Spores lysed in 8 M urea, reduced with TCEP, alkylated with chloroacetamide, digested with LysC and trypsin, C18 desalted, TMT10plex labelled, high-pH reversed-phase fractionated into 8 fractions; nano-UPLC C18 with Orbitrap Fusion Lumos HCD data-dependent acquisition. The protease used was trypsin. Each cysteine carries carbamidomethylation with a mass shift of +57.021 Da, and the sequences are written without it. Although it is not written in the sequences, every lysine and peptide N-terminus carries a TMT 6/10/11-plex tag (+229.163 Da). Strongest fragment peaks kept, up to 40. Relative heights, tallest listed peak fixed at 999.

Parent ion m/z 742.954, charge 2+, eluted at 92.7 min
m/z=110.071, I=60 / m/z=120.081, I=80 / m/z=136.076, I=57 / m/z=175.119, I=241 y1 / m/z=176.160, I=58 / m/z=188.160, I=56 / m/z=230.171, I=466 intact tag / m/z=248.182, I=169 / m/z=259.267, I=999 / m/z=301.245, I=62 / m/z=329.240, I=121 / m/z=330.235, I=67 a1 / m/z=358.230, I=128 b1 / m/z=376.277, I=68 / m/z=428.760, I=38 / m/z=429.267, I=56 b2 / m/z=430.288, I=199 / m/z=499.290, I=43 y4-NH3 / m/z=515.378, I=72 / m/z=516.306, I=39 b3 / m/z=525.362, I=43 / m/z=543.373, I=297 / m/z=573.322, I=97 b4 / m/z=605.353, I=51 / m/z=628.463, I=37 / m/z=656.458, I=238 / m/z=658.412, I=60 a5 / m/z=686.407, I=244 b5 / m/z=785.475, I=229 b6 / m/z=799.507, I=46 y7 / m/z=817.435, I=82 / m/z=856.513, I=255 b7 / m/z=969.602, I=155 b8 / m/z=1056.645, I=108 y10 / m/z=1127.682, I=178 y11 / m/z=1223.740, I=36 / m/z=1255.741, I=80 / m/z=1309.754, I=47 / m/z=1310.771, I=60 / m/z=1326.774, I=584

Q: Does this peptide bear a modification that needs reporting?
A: No modifications to list.

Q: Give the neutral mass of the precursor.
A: The expression (m/z − 1.00728) × 2 evaluates to 1483.893 Da.

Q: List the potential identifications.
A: QASGIVAILLDR, probability 0.99

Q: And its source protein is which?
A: Glycine--tRNA ligase beta subunit (glyS, P54381), residues 483 to 494.

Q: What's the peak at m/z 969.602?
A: The ion b8 gives the peak at m/z 969.602; it corresponds to the first 8 residues (QASGIVAI), charge 1+.

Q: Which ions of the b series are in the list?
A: b1, b2, b3, b4, b5, b6, b7 and b8.